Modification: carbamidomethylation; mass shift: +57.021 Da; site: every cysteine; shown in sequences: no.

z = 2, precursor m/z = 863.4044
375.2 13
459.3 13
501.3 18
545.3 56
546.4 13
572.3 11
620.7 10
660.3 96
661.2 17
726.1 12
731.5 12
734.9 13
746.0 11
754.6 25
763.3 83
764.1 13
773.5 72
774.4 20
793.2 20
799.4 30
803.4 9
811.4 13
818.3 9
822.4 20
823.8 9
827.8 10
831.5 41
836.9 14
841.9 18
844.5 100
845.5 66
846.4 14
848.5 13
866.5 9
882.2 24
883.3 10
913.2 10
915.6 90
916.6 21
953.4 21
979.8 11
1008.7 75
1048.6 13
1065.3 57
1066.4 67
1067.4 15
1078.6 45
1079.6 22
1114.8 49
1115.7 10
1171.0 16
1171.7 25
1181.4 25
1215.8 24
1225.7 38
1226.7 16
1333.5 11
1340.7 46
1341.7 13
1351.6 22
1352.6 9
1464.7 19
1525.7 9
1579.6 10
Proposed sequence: AEGQDM(+15.99)YAAIDGLIDK (confident)
Mods: oxidation on M6
Chemical formula: C73H116N18O28S
Calculated monoisotopic mass: 1724.7927 Da
Precursor mass error: +0.9 ppm
Species: Escherichia coli
Neutral mass: 1724.794 Da
Termini: one end was not made by the enzyme
Stretches of unproven order: G12-L13
Peaks accounted for: {"y3": 375.2, "b5": 501.3, "y5": 545.3, "y5 13C": 546.4, "y6": 660.3, "y6 13C": 661.2, "y13 2+": 734.9, "y14 2+": 763.3, "y7": 773.5, "y7 13C": 774.4, "b7-H2O": 793.2, "b7": 811.4, "y15 2+": 827.8, "y8": 844.5, "y8 13C": 845.5, "b8": 882.2, "b8 13C": 883.3, "y9": 915.6, "y9 13C": 916.6, "b9": 953.4, "b10": 1066.4, "b10 13C": 1067.4, "y10": 1078.6, "y10 13C": 1079.6, "b11": 1181.4, "y11": 1225.7, "y11 13C": 1226.7, "b13-H2O": 1333.5, "y12": 1340.7, "y12 13C": 1341.7, "b13": 1351.6, "b13 13C": 1352.6, "b14": 1464.7, "y14": 1525.7, "b15": 1579.6}

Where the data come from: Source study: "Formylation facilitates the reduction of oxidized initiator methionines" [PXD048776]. Taxon: Escherichia coli. Sample conditions: method: C18 nanoLC, Orbitrap Fusion Lumos, positive mode, DDA CID. enzyme=trypsin. Ions fragmented via CID. Fragment m/z values are accurate only to about 0.5.